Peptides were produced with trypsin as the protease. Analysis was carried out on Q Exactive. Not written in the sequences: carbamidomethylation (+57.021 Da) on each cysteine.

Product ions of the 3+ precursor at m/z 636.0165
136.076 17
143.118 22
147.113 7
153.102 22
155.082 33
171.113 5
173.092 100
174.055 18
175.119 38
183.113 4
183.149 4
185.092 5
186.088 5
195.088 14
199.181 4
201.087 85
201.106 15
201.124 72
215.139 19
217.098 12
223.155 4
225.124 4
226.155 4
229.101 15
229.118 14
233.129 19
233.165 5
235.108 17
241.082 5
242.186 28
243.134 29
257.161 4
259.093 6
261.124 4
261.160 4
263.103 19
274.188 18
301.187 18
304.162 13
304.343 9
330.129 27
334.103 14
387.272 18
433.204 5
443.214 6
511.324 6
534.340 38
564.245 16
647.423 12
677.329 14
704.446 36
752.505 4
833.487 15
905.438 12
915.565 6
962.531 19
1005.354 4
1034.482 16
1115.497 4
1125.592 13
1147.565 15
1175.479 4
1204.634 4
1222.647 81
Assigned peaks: y1 +R 175.119, y2 +V 274.188, y3 +L 387.272, y4 +F 534.340, y5 +L 647.423, y6 +G 704.446, y7 +E 833.487, y8 +E 962.531, y9 +Y 1125.592, y10 +P 1222.647, b2 +AE 201.087, b3 +E 330.129, b4 +L 443.214, y2-NH3 257.161, y10-H2O 1204.634, a2 173.092, GL-CO internal 143.118, GL internal 171.113, EL-CO internal 215.139, EL-H2O internal 225.124, KP internal 226.155, PY-CO internal 233.129, LF-CO internal 233.165, EE-H2O internal 241.082, LK internal 242.186, EL internal 243.134, EE internal 259.093, PY internal 261.124, LF internal 261.160, Imm-Y 136.076
Plausible peptides:
#1 AEELLKPYEEGLFLVR (prob. 99%)
Modifications: none
Chemical formula: C89H140N20O26
Monoisotopic mass: 1905.0248 Da
Matched intensity: 61%
Neutral mass: 1905.028 Da